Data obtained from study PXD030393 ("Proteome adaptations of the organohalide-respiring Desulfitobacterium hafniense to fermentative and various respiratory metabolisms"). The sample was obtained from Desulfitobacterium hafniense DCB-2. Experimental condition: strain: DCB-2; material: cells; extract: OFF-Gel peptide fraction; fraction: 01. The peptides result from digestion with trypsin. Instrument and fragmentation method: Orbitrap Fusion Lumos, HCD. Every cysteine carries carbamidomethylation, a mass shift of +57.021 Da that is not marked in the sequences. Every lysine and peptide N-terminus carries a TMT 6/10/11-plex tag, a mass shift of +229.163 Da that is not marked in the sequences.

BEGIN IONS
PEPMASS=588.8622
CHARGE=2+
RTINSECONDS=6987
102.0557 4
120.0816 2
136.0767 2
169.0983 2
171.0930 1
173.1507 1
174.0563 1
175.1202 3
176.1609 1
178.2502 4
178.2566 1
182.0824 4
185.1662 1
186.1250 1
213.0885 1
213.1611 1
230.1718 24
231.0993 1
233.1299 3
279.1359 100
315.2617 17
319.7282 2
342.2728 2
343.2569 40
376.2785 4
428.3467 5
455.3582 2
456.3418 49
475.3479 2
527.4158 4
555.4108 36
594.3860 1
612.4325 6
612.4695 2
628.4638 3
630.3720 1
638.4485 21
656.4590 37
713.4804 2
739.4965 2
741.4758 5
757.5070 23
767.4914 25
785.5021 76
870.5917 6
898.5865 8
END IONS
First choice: IIVTEIPY (0.99)
Modified residues: only the fixed ones
Calculated mass: 1175.7005 Da
Intensity explained: 90%
Bonds covered: 7 of 7
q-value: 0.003
Protein: DNA gyrase subunit A (gyrA, B8FXX1)
Residues: 261-268
Residues the ladder does not order: none
Assigned peaks: 102.0557 is imm E | 136.0767 is imm Y | 182.0824 is y_1 | 185.1662 is internal-IV-CO | 213.0885 is internal-TE-H2O | 213.1611 is internal-IV | 230.1718 is cleaved tag | 231.0993 is internal-TE | 279.1359 is y_2 | 315.2617 is a_1 | 343.2569 is b_1 | 428.3467 is a_2 | 456.3418 is b_2 | 527.4158 is a_3 | 555.4108 is b_3 | 628.4638 is a_4 | 638.4485 is b_4-H2O | 656.4590 is b_4 | 757.5070 is a_5 | 767.4914 is b_5-H2O | 785.5021 is b_5 | 870.5917 is a_6 | 898.5865 is b_6